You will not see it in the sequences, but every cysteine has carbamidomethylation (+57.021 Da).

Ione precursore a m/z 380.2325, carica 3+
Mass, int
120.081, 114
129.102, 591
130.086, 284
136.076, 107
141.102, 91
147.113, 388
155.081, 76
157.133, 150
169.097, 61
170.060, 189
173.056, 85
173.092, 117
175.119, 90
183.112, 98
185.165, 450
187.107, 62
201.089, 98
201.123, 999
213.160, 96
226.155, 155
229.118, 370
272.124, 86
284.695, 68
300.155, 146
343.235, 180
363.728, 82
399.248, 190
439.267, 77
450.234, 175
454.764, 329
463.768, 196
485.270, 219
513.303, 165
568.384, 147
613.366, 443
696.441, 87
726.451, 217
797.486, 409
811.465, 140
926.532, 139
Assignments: {"y1": 175.119, "y5": 613.366, "y7": 797.486, "y7^2": 399.248, "y9^2": 513.303}
Match: IEVLADLPLR (more likely than not); else IVELADLPLR (less likely)
Precursor neutral mass: 1137.676 Da
Apparently also in the isolation window: DLVDGAPKPVK [z=3] - y1 147.113, b2 229.118, y3 343.235, y5 568.384, y7 696.441, y8 811.465

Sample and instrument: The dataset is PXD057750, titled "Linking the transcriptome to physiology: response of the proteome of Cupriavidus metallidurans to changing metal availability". The analysed material came from Cupriavidus metallidurans CH34. Experimental condition: medium: Tris-buffered mineral salt medium with sodium gluconate. Digestion was done with trypsin. Acquisition: HCD on Orbitrap Exploris 480.